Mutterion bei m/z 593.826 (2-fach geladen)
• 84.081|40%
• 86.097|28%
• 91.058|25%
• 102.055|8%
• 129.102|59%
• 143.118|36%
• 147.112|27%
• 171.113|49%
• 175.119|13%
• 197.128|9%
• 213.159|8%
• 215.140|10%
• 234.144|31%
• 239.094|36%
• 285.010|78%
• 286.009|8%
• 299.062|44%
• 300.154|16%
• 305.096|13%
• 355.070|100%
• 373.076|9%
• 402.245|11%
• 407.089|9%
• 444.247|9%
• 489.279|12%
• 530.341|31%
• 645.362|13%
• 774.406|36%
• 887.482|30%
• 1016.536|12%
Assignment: VAEIEDKINR
Probability correct: 50%
Runners-up: VAELEDKINR [50%]
These differ only by I and L, which have the same mass.
Peak labels for the leading candidate: 175.119 = y1 +R; 402.245 = y3 +IN; 530.341 = y4 +K; 645.362 = y5 +D; 774.406 = y6 +E; 887.482 = y7 +I; 444.247 = y7^2; 1016.536 = y8 +E; 171.113 = b2 +VA; 300.154 = b3 +E; 143.118 = a2; 84.081 = imm(K-NH3); 86.097 = imm(L/I); 102.055 = imm(E)

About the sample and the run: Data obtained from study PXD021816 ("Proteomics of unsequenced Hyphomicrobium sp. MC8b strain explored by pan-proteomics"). Sample origin: Hyphomicrobium sp. MC8b. The sample: strain: MC8b; material: cells; medium: mineral minimal medium; time: exponential phase; genome: PRJEB40967. Protease: trypsin. Instrument | Q Exactive HF.